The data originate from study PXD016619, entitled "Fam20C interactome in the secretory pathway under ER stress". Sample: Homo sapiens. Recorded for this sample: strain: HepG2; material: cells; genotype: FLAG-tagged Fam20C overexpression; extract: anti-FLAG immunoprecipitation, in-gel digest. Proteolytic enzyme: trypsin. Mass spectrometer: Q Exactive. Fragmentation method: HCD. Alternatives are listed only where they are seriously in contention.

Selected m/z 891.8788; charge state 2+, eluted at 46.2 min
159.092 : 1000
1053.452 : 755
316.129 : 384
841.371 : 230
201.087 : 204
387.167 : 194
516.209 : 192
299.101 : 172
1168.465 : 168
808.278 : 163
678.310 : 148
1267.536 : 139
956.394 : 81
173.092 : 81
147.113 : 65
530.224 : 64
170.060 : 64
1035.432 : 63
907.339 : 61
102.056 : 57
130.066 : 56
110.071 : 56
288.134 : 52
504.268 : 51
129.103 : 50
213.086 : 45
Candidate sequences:
* AEWEVDPDYC[Propionamide]EEVK - fairly high, 90%
Mods: propionamide on C10
Theoretical neutral mass: 1781.7454 Da
Error: -1.3 ppm
Share of listed intensity explained: 91%
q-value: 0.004
Measured neutral mass: 1781.743 Da
Order taken from the database: A1-E2, E11-V13
Fragment annotation: 147.113 (y1) | 504.268 (y4) | 678.310 (y5) | 841.371 (y6) | 956.394 (y7) | 1053.452 (y8) | 1168.465 (y9) | 1267.536 (y10) | 201.087 (b2) | 387.167 (b3) | 516.209 (b4) | 129.103 (y1-H2O) | 1035.432 (y8-H2O) | 173.092 (a2) | 213.086 (internal DP) | 288.134 (internal EW-CO) | 316.129 (internal EW) | 530.224 (internal WEVD) | 808.278 (internal PDYC[Propionamide]EE) | 102.056 (imm E) | 159.092 (imm W)